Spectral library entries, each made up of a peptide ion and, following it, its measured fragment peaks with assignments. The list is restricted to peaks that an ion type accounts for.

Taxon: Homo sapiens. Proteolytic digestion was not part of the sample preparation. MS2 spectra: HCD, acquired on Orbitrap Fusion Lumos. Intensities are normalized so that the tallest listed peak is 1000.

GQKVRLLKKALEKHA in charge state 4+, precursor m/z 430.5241
mz:169.060 int:358 b2-NH3
mz:186.087 int:281 b2
mz:227.114 int:727 y2
mz:351.240 int:166 b9+++
mz:374.920 int:182 b10+++
mz:398.736 int:201 y7++
mz:426.268 int:436 precursor-NH3++++
mz:426.518 int:256 precursor-NH3++++ iso1
mz:469.304 int:377 y12+++
mz:469.639 int:413 y12+++ iso1
mz:484.250 int:276 y4
mz:498.329 int:146 b13+++
mz:512.003 int:1000 y13+++
mz:597.336 int:333 y5
mz:668.372 int:345 y6
Conf.: 0.99